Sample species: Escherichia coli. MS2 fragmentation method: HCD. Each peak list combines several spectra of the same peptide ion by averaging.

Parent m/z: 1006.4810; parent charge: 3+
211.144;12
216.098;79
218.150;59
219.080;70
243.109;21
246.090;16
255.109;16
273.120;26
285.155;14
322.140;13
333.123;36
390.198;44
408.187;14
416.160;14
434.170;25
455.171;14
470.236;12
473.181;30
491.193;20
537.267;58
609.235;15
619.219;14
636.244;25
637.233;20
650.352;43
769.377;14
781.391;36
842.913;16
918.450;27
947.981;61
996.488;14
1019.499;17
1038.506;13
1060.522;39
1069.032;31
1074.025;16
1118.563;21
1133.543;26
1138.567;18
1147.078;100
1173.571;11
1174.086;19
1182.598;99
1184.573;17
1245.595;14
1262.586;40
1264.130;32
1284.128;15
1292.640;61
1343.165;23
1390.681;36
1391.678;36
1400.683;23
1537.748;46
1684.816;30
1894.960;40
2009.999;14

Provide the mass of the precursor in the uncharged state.
M = (m/z − 1.00728) × 3 = 3016.421 Da.

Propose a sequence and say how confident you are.
SMNTGYAGVQNPLFFKENTHMLFGDAK (0.99)

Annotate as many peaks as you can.
211.144 internal-PL | 216.098 internal-NT | 218.150 y2 | 219.080 b2 | 243.109 internal-QN | 246.090 internal-MN | 255.109 internal-NTG-H2O | 273.120 internal-NTG | 285.155 internal-GVQ | 322.140 internal-TGY | 333.123 b3 | 390.198 y4 | 416.160 b4-H2O | 434.170 b4 | 473.181 b5-H2O | 491.193 b5 | 537.267 y5 | 636.244 b6-H2O | 637.233 b6-NH3 | 650.352 y6 | 769.377 y13++ | 781.391 y7 | 842.913 y14++ | 918.450 y8 | 947.981 y16++ | 996.488 y17-NH3++ | 1019.499 y9 | 1060.522 y18-NH3++ | 1069.032 y18++ | 1118.563 y19++ | 1133.543 y10 | 1138.567 y20-NH3++ | 1147.078 y20++ | 1174.086 y21-NH3++ | 1182.598 y21++ | 1262.586 y11 | 1264.130 y22++ | 1284.128 y23-NH3++ | 1292.640 y23++ | 1390.681 y12 | 1391.678 y12 iso1 | 1537.748 y13 | 1684.816 y14 | 1894.960 y16

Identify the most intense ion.
Peak at m/z 1147.078, assigned y20++: the last 20 residues (GVQNPLFFKENTHMLFGDAK), charge 2+.